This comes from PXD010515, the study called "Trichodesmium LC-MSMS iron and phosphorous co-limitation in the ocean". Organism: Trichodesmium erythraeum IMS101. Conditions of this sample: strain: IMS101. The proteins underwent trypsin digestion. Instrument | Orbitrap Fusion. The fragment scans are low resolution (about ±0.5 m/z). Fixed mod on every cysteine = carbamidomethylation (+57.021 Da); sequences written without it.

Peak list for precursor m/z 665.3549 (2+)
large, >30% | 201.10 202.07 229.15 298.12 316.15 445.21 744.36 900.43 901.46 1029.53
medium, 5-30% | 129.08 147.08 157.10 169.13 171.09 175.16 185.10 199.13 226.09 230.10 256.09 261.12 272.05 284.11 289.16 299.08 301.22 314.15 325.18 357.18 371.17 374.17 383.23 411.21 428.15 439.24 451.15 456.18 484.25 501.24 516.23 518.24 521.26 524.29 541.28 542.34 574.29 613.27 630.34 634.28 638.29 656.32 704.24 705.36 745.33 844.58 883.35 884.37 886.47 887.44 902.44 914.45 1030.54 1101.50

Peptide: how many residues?
Its length is 13 residues.

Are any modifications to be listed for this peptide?
The answer is no.

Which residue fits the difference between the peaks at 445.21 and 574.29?
The spacing of 129.08 matches glutamate (E), whose residue mass is 129.04.

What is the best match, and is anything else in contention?
  SNVDGLGLEAINK: firm, 99%

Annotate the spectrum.
y(1)-H2O (129.08) | y(1) (147.08) | b(2)-NH3 (185.10) | b(2) (202.07) | y(2) (261.12) | b(3)-NH3 (284.11) | b(3) (301.22) | y(3)-NH3 (357.18) | y(3) (374.17) | y(4)-NH3 (428.15) | y(4) (445.21) | b(5)-NH3 (456.18) | y(5) (574.29) | precursor-H2O++ (656.32) | y(7) (744.36) | y(7) iso1 (745.33) | y(9) (914.45) | y(10) (1029.53) | y(10) iso1 (1030.54)